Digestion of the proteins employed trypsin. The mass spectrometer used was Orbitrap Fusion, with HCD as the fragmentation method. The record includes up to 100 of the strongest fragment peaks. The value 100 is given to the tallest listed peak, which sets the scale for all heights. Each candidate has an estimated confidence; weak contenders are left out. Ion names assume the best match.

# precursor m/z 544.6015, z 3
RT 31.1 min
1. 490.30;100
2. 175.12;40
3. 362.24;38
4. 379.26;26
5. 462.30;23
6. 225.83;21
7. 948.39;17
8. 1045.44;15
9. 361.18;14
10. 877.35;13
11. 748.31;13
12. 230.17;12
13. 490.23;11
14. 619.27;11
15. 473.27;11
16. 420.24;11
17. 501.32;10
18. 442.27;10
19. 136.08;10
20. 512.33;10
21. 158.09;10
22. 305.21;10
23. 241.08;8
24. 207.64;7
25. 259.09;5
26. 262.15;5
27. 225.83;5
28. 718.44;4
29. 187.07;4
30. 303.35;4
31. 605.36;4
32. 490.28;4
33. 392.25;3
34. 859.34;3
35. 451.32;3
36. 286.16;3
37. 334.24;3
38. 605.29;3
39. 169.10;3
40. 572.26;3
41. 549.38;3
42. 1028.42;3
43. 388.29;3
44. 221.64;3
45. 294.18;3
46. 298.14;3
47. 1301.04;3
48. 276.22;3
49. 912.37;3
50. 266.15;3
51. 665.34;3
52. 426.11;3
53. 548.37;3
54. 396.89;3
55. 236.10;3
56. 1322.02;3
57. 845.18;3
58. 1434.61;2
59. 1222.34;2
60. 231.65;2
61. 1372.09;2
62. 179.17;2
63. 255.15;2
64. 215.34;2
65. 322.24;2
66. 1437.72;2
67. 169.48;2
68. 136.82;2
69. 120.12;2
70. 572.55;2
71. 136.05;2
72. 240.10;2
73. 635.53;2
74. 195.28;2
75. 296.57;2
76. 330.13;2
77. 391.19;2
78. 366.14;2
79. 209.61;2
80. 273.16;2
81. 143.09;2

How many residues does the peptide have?
12 residues in total.

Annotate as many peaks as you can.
[(158.09, "y1-NH3"), (169.10, "int(PA)"), (175.12, "y1"), (187.07, "int(EG)"), (241.08, "int(EE-H2O)"), (259.09, "int(EE)"), (266.15, "int(PPA)"), (298.14, "int(PAE)"), (305.21, "intact tag"), (330.13, "int(AEE)"), (334.24, "a1"), (361.18, "y3"), (362.24, "b1"), (462.30, "a2"), (473.27, "b2-NH3"), (490.23, "y4"), (490.30, "b2"), (619.27, "y5"), (748.31, "y6"), (859.34, "y7-H2O"), (877.35, "y7"), (948.39, "y8"), (1028.42, "y9-NH3"), (1045.44, "y9")]

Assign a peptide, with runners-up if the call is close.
{"(+304.21)-GQPPAEEEEGER": 0.99}

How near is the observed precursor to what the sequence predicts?
m/z (calc) = 544.5993; error = +4.1 ppm.